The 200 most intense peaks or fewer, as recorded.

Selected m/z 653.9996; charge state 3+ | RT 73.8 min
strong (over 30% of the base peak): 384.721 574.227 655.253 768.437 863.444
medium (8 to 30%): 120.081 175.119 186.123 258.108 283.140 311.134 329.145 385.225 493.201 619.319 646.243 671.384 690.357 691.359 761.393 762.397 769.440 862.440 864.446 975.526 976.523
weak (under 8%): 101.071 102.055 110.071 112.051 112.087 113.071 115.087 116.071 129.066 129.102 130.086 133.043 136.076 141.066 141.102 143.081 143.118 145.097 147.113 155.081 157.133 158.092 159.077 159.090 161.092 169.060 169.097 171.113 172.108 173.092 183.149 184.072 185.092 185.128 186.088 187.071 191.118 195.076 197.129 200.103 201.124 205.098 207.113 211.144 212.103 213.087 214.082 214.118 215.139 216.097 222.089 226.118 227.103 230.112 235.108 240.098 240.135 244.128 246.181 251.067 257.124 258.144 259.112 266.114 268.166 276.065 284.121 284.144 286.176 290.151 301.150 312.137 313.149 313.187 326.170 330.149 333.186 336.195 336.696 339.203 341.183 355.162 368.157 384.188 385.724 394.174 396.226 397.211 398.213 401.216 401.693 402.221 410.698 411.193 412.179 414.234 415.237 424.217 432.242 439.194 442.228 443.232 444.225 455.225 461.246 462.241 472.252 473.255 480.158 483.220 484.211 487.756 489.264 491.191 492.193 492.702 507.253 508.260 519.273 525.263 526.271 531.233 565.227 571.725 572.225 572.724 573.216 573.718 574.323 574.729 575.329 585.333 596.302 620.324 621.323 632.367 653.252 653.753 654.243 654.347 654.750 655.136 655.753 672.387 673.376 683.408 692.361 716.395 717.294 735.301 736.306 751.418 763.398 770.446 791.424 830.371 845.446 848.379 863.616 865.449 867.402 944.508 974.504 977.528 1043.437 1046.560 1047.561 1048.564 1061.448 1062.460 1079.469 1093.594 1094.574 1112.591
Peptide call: ATQTEM(+15.99)GISSGLPPLQTGR [0.99]
Modified residues: oxidation on M6
Calculated mass: 1958.9731 Da
Explained intensity: 26%
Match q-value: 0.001
Taxon: Chlorella vulgaris
Observed mass: 1958.977 Da
Cleavage: one end was not made by the enzyme
Order not fixed by the main ion series: A1-T2, T4-G7, S9-G11, T17-G18
Annotation:
Imm-Q 101.071
Imm-E 102.055
Imm-R-NH3 112.087
a2 145.097
b2-H2O 155.081
y1-NH3 158.092
b2 173.092
y1 175.119
int(GIS-H2O) 240.135
int(GIS) 258.144
int(GLP) 268.166
b3-H2O 283.140
b3-NH3 284.121
b3-H2O iso1 284.144
b3 301.150
y3 333.186
y6^2 336.195
y6^2 iso1 336.696
int(PLQ) 339.203
b4-H2O 384.188
y7^2 384.721
y7^2 iso1 385.225
y7^2 iso2 385.724
y4-H2O 443.232
y4-NH3 444.225
y4 461.246
y5 574.323
y5 iso1 575.329
y6 671.384
y6 iso1 672.387
b7-H2O 717.294
b7 735.301
b7 iso1 736.306
y7 768.437
y7 iso1 769.440
y7 iso2 770.446
b8-H2O 830.371
b8 848.379
b11-H2O 1061.448
b11-H2O iso1 1062.460
b11 1079.469

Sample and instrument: The sample comes from Chlorella vulgaris. The protease used was trypsin. Instrument and fragmentation method: Q Exactive, HCD.